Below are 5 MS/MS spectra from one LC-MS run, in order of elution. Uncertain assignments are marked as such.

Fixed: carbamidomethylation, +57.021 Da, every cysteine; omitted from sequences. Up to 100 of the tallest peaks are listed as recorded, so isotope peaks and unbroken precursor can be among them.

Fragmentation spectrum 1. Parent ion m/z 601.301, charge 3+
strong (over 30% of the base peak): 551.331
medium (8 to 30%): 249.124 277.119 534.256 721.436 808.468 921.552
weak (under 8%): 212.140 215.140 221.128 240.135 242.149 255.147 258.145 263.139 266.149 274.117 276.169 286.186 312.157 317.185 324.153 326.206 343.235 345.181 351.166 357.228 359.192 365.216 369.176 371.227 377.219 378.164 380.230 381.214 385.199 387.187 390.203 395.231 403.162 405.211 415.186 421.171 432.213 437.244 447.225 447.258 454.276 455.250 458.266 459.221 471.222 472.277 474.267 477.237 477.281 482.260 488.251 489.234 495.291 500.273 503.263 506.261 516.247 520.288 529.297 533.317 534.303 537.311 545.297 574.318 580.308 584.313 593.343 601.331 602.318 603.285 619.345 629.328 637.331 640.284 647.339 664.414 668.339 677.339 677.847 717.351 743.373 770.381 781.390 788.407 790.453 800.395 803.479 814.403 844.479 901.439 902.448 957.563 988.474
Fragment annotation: [(263.139, "y_2 +PF"), (249.124, "b_2 +TF"), (378.164, "b_3 +E"), (506.261, "b_4 +K"), (677.339, "b_12++"), (770.381, "b_13++ +W"), (488.251, "b_4-H2O"), (489.234, "b_4-NH3"), (385.199, "b_7-H2O++"), (668.339, "b_12-H2O++"), (221.128, "a_2"), (677.847, "b_12++ iso1")]
Likeliest peptide: TFEKPSPIQSHTWPF, about even

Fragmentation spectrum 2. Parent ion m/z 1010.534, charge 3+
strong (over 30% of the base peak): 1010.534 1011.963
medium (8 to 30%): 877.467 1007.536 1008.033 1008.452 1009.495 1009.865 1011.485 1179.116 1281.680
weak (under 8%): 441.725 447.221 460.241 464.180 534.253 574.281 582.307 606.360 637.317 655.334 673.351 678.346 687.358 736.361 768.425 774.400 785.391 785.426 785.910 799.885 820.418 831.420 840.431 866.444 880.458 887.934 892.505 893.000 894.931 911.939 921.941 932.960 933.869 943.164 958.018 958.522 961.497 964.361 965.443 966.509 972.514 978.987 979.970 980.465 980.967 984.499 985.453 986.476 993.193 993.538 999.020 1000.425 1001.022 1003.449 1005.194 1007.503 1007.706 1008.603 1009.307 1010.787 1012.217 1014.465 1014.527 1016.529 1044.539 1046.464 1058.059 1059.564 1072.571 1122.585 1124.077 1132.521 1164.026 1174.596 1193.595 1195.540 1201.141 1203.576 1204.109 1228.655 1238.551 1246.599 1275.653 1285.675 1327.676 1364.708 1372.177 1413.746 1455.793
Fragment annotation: [(606.360, "y_12++"), (892.505, "y_18++"), (958.018, "y_19++ +M"), (1058.059, "y_21++ +EA"), (1122.585, "y_22++ +E"), (1179.116, "y_23++ +L"), (1228.655, "y_24++ +V"), (1285.675, "y_25++ +N"), (1364.708, "y_27++ +SA"), (943.164, "y_28+++ +V"), (460.241, "b_5"), (574.281, "b_6 +N"), (673.351, "b_7 +V"), (1246.599, "b_12"), (1413.746, "b_28++"), (655.334, "b_7-H2O"), (768.425, "b_8-H2O"), (978.987, "b_19-H2O++"), (1010.534, "precursor+++"), (893.000, "y_18++ iso1"), (958.522, "y_19++ iso1")]
Likeliest peptide: TTVSANVLEEAMN(deam)GTVTVRPLPIGTSVSGK, more likely than not

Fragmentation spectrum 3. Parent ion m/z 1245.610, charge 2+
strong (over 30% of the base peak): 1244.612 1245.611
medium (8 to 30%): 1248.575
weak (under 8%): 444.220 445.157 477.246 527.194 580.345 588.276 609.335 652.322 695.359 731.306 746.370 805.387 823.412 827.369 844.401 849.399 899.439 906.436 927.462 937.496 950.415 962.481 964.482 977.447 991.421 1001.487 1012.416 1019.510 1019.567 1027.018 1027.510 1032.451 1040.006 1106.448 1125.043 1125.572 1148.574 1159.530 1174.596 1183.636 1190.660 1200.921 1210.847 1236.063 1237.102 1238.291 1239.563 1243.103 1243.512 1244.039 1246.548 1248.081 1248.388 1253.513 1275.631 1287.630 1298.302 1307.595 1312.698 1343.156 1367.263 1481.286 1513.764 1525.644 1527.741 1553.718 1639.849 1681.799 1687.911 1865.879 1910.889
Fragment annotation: [(527.194, "y_5"), (1032.451, "y_10"), (1307.595, "y_12 +QF"), (1553.718, "y_14 +FV"), (1910.889, "y_17 +DLE"), (1125.043, "y_20++ +PLQ"), (580.345, "b_6"), (695.359, "b_7 +D"), (937.496, "b_9 +LE"), (1183.636, "b_11 +FV"), (1237.102, "precursor-NH3++"), (1245.611, "precursor++")]
Likeliest peptide: AGLPLQDLEFVQFHPTGIYGAGC, more likely than not

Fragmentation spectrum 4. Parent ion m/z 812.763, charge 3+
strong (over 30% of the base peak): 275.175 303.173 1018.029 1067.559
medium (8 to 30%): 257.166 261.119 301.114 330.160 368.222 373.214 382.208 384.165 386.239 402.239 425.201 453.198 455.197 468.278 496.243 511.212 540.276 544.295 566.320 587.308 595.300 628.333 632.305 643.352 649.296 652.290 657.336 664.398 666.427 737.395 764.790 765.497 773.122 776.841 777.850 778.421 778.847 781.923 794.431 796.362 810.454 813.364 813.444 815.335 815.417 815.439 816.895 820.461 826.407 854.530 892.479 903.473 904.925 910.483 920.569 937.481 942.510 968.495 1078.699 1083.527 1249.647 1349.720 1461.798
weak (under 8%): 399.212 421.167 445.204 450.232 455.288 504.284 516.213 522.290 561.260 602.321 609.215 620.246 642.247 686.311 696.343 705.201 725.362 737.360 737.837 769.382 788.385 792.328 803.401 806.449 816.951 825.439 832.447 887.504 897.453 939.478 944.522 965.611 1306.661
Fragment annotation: [(386.239, "y_4"), (1249.647, "y_11"), (1461.798, "y_13 +IV"), (781.923, "y_14++ +T"), (910.483, "y_17++ +DAA"), (1018.029, "y_19++ +TN"), (1067.559, "y_20++ +V"), (303.173, "b_2 +(ac)-LF"), (402.239, "b_3 +V"), (803.401, "b_7"), (275.175, "a_2"), (301.114, "int. NDA")]
Likeliest peptide: (ac)-LFVTNDAATIVNELEIQHPAAK, less likely

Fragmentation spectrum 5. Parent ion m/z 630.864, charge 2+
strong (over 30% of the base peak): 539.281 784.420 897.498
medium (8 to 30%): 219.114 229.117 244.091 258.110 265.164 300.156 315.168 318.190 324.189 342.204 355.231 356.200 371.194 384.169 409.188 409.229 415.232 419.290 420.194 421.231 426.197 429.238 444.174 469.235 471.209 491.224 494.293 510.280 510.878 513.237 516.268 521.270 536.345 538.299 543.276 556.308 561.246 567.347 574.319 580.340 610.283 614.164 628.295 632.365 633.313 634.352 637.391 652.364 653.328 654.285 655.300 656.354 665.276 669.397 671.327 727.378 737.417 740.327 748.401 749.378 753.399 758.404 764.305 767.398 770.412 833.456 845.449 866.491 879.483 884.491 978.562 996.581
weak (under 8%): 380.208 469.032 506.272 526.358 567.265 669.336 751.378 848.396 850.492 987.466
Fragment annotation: [(556.308, "b_6"), (669.397, "b_7 +L"), (784.420, "b_8 +D"), (897.498, "b_9 +I"), (996.581, "b_10 +V"), (574.319, "y_5-H2O"), (426.197, "b_5-NH3"), (538.299, "b_6-H2O"), (539.281, "b_6-NH3"), (652.364, "b_7-NH3"), (767.398, "b_8-NH3"), (879.483, "b_9-H2O"), (978.562, "b_10-H2O"), (315.168, "int. NSL"), (342.204, "int. LLD")]
Likeliest peptide: LGANSLLDIVVF, more likely than not

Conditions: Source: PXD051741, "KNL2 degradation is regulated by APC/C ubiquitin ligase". The sample was sourced from Arabidopsis thaliana. Experimental condition: extract: IgG bead affinity purification, in-gel tryptic digest. Digestion enzyme: trypsin. The peptides were measured on maXis.